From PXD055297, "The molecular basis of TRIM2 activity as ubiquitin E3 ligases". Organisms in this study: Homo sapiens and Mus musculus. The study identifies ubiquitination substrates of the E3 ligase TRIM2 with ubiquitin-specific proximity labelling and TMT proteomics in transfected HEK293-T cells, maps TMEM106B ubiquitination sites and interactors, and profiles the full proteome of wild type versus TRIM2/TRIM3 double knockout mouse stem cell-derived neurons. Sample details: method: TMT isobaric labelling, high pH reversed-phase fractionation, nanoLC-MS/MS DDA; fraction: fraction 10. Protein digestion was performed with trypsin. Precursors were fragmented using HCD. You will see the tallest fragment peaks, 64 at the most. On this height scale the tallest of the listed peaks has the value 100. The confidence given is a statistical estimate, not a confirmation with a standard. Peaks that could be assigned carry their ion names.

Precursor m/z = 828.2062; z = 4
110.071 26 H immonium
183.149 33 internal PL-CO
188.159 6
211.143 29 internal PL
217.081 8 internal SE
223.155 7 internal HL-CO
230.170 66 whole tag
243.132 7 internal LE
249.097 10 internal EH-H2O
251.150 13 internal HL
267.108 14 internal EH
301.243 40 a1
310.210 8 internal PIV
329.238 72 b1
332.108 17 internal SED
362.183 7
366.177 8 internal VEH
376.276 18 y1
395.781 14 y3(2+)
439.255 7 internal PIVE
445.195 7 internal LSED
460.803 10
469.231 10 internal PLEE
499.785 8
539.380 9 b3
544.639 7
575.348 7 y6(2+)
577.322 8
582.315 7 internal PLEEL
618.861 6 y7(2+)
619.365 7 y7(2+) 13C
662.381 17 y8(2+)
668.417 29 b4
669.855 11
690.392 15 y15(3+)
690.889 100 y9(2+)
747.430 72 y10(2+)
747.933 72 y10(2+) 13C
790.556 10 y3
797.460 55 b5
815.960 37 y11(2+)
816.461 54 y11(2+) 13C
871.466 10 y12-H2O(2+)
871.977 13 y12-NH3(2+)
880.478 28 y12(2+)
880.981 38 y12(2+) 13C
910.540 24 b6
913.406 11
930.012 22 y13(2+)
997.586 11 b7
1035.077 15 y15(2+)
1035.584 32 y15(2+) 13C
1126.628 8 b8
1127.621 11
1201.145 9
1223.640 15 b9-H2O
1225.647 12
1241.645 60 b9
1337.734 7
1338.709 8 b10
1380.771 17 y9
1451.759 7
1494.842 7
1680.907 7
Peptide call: [+229.1629]-VPLEELSEDPIVEHLGSSTEEGK[+229.1629]K[+229.1629]
Estimated confidence: confident
Monoisotopic mass: 3308.7960 Da
Matched intensity: 91%
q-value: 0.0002
Protein: tRNA (guanine-N(7)-)-methyltransferase (Mettl1, Q9Z120)
Position in protein: 214-237
Species: Mus musculus
Observed mass: 3308.796 Da
Residues the ladder does not order: P2-L3, T19-E21, G22-K23